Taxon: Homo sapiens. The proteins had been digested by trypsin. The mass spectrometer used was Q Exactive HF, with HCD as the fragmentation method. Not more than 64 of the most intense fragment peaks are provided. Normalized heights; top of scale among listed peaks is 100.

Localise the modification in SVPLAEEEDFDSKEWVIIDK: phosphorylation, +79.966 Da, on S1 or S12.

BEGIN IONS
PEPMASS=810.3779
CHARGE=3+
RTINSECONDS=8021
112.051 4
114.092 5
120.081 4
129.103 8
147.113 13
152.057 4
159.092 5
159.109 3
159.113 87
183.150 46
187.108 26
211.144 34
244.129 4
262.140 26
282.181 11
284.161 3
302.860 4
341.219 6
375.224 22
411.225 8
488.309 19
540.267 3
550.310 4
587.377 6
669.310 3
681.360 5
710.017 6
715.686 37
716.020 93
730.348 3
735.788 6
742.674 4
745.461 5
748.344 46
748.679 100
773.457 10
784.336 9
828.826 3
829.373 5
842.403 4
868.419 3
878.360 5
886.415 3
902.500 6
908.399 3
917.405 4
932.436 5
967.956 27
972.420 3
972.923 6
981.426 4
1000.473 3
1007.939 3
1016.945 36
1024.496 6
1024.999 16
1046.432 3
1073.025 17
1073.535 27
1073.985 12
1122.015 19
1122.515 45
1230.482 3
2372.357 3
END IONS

The observation of b2 at 187.108, y16^2 at 1016.945 and y18^2 at 1122.015 is consistent with S12 and inconsistent with S1. S12 bears the modification, and the peptide is SVPLAEEEDFDS(ph)KEWVIIDK.

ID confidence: 99%
Fragment annotation: 748.68 y18^3+i; 159.11 a2; 748.34 y18^3; 1122.52 y18^2+i; 1016.95 y16^2; 1073.54 y18-98^2+i; 967.96 y16-98^2; 187.11 b2; 262.14 y2; 375.22 y3; 1122.02 y18^2; 488.31 y4; 1073.03 y18-98^2; 1025.00 y17-98^2+i; 147.11 y1; 282.18 internal PLA; 773.46 y6; 129.10 y1-18; 411.23 internal PLAE; 972.92 y15-18^2+i; 1024.50 y17-98^2; 587.38 y5; 902.50 y7; 932.44 y15-98^2; 681.36 y11-98^2; 159.09 W immonium; 550.31 y9-98^2; 120.08 F immonium; 981.43 y15^2; 244.13 y2-18; 669.31 internal PLAEEE; 908.40 y14-17^2; 540.27 internal PLAEE; 1007.94 y16-18^2; 972.42 y15-18^2; 730.35 y11^2; 284.16 b3